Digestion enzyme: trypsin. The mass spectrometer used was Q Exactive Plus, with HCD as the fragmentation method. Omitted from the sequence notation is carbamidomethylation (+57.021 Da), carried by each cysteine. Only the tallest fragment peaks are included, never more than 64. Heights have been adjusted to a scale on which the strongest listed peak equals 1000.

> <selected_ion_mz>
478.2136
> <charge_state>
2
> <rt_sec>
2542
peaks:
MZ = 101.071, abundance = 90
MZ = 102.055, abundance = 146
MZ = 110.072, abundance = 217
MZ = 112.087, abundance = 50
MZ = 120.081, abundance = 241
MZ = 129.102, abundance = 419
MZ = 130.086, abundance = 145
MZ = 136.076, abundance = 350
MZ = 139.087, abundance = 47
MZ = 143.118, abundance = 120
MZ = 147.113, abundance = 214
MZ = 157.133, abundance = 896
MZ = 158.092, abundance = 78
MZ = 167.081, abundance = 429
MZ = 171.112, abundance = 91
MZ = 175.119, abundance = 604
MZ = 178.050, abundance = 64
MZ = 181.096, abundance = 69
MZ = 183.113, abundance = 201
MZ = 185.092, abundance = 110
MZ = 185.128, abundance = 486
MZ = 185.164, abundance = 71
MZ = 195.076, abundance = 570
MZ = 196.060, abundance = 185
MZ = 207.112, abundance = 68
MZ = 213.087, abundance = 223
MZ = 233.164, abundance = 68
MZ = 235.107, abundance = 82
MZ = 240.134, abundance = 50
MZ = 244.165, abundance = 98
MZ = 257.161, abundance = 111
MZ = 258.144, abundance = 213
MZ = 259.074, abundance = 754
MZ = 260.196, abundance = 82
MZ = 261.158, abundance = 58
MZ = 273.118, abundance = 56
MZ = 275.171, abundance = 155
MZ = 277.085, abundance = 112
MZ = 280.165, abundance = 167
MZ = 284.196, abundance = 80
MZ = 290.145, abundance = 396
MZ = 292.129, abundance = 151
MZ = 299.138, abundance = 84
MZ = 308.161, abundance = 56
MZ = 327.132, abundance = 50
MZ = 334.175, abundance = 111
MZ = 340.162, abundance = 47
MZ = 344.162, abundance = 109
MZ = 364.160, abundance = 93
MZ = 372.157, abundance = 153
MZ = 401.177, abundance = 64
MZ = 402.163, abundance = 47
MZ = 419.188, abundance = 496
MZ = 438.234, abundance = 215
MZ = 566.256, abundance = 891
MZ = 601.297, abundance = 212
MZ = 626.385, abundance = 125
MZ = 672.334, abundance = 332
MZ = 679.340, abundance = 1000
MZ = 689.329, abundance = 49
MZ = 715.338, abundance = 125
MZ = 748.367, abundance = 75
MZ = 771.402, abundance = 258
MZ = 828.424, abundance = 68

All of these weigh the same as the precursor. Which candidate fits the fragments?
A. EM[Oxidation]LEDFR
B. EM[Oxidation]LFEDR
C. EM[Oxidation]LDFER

Pick B, EM[Oxidation]LFEDR. Totals of matched b and y ions: 4 for A, 6 for B and 4 for C.

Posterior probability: 99%
Marked peaks:
102.055 a1
112.087 immonium R-NH3
120.081 immonium F
158.092 y1-NH3
175.119 y1
213.087 b2-CH4SO
259.074 b2-H2O
273.118 y2-NH3
277.085 b2
290.145 y2
372.157 b3-H2O
401.177 y3-H2O
402.163 y3-NH3
419.188 y3
566.256 y4
679.340 y5
Likely interfering peptide: ALVAYYQK [z=2] - y1 147.113, b2 185.128, y2 275.171, b3 284.196, y3 438.234, y4 601.297, y5 672.334, y6 771.402